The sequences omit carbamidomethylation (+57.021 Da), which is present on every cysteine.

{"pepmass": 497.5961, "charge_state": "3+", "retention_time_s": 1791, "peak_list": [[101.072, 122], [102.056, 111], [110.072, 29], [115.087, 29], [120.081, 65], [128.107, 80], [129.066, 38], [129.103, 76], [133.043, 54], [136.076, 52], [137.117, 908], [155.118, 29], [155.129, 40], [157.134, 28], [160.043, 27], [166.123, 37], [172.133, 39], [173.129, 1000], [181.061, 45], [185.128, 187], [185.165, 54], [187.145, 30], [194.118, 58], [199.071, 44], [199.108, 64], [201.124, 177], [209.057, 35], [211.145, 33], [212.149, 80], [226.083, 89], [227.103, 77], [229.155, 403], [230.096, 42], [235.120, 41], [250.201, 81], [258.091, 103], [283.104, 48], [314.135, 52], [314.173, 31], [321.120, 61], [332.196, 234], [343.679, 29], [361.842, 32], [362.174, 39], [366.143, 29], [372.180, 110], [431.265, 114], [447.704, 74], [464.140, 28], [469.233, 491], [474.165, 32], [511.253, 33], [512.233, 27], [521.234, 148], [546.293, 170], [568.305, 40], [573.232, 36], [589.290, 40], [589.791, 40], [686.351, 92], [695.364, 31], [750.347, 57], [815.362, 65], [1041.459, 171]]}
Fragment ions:
Imm-E: 102.056
Imm-C(cam): 133.043
y1-H2O: 137.117
y1: 155.129
a2: 173.129
b2: 201.124
y2: 212.149
y4++: 235.120
PES internal: 314.135
y3: 372.180
y4: 469.233
PESC internal: 474.165
y9-H2O++: 512.233
y9++: 521.234
y5: 568.305
PESCV internal: 573.232
y10++: 589.290
y10++ isotope: 589.791
y12++: 695.364
y7: 815.362
y9: 1041.459
Proposed peptide: TVIK[Label:13C(6)15N(2)]PESCVPCGK[Label:13C(6)15N(2)]
Certainty: confident, 99%
Not ruled out: none found
Modified residues: a heavy SILAC label on K4 and a heavy SILAC label on K13; Error: +4.1 ppm; Explained intensity: 55%; Bonds covered: 10 of 12; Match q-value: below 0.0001; Order taken from the database: P5-E6, S7-C8

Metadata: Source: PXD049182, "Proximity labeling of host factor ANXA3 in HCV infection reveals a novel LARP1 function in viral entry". Recorded for this sample: organism: Homo sapiens; hepatitis C virus; strain: Huh7.5; material: cell lysate streptavidin pull-down; extract: biotinylated proteins, streptavidin enrichment, in-gel trypsin digest. Enzyme used for proteolysis: trypsin. Setup: Q Exactive, HCD.